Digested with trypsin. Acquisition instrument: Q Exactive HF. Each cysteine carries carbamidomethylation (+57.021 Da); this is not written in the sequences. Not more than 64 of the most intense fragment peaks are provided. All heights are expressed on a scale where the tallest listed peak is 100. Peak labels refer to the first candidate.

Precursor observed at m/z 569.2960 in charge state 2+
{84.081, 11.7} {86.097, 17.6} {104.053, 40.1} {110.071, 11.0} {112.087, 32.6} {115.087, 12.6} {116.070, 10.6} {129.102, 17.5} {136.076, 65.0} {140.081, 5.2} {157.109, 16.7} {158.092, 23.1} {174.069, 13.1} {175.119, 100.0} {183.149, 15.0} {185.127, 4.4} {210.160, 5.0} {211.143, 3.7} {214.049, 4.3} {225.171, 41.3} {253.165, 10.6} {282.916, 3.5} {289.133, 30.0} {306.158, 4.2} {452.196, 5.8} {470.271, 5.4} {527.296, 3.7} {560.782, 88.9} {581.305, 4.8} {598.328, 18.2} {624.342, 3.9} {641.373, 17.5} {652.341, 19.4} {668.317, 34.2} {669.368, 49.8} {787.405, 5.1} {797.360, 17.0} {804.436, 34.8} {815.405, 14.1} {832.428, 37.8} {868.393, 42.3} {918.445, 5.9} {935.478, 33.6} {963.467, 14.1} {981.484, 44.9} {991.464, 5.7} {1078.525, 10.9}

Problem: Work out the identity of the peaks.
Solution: y1 = 175.119 | y2 = 306.158 | y6 = 668.317 | y7 = 797.360 | y8 = 868.393 | y9 = 981.484 | b4 = 470.271 | b5 = 527.296 | b6 = 598.328 | b7 = 669.368 | b8 = 832.428 | b9 = 963.467 | y1-H2O = 157.109 | y1-NH3 = 158.092 | y2-NH3 = 289.133 | y3-NH3 = 452.196 | b2-NH3 = 253.165 | b6-NH3 = 581.305 | b7-NH3 = 652.341 | b8-NH3 = 815.405 | a7 = 641.373 | a8 = 804.436 | a9 = 935.478 | precursor-NH3 2+ = 560.782 | internal LA = 185.127 | immonium L/I = 86.097 | immonium M = 104.053 | immonium R-NH3 = 112.087 | immonium Y = 136.076

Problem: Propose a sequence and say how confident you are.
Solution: RLAEGAAYMR [secure, 99%]